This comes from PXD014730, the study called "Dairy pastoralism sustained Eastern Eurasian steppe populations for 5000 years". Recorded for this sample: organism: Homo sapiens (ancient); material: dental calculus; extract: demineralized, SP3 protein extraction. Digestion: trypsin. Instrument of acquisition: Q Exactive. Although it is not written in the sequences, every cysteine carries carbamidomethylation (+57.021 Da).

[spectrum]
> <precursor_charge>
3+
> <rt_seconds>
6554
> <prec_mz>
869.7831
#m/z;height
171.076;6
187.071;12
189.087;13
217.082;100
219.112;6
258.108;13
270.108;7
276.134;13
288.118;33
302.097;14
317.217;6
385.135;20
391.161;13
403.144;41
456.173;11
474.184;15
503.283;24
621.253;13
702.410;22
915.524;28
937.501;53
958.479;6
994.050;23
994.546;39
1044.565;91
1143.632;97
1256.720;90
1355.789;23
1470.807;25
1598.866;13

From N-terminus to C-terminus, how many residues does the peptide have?
Residues: 25.

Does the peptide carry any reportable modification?
No, none to report.

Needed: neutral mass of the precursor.
2606.327 Da, the result of (m/z minus 1.00728) times 3.

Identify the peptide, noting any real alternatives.
- TDADAFLGAFQDVLVENVAKGEAVK - 0.99

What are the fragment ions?
217.082 [b2], 1143.632 [y11], 1044.565 [y10], 1256.720 [y12], 937.501 [y18(2+)], 403.144 [b4], 994.546 [y19(2+)+i], 288.118 [b3], 915.524 [y9], 1470.807 [y14], 503.283 [y5], 994.050 [y19(2+)], 1355.789 [y13], 702.410 [y7], 385.135 [b4-H2O], 474.184 [b5], 302.097 [internal DAD], 1598.866 [y15], 391.161 [internal FQD], 621.253 [b6], 276.134 [internal FQ], 189.087 [a2], 258.108 [internal ADA], 187.071 [internal DA], 456.173 [b5-H2O], 270.108 [b3-H2O], 317.217 [y3], 219.112 [internal AF]